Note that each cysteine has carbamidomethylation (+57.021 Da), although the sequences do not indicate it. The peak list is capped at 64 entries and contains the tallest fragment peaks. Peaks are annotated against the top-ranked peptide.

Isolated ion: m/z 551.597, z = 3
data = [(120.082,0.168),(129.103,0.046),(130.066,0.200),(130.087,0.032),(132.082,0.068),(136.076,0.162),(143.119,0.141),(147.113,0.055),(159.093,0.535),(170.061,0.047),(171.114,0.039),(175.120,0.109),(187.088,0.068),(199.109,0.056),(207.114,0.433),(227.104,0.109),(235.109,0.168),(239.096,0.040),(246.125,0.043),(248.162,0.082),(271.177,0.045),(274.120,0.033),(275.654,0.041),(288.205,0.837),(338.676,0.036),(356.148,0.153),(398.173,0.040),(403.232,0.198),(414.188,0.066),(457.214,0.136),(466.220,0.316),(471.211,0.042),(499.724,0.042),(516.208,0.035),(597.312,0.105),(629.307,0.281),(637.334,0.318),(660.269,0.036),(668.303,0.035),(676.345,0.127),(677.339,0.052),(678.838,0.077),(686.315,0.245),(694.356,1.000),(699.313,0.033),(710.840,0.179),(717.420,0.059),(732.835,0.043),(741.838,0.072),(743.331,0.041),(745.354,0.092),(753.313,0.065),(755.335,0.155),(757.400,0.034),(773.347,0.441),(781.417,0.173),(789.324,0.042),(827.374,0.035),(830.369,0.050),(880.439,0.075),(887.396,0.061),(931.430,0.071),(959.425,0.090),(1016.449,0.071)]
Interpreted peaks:
175.12,y1 +R
288.21,y2 +L
403.23,y3 +D
275.65,y4^2 +F
637.33,y5 +S
694.36,y6 +G
880.44,y7 +W
741.84,y12^2
171.11,b2 +GL
686.32,b6
773.35,b7 +S
959.43,b8 +W
1016.45,b9 +G
271.18,y2-NH3
676.35,y6-H2O
338.68,y6-H2O^2
732.84,y12-H2O^2
668.30,b6-H2O
755.34,b7-H2O
471.21,b8-H2O^2
499.72,b9-H2O^2
143.12,a2
745.35,a7
931.43,a8
207.11,int SF-CO
235.11,int SF
246.13,int SW-CO
274.12,int SW
516.21,int ERN(+0.98)D
120.08,imm F
159.09,imm W
Putative peptide: GLERN(+0.98)DSWGSFDLR, 99%
Elemental formula: C71H105N21O25
Calculated monoisotopic mass: 1651.7590 Da
Intensity explained: 66%
Backbone bonds with an ion: 9 of 13
Species: Homo sapiens
Measured neutral mass: 1651.769 Da

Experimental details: Sample organism: Homo sapiens. The peptides result from digestion with trypsin. Ion dissociation was performed by HCD.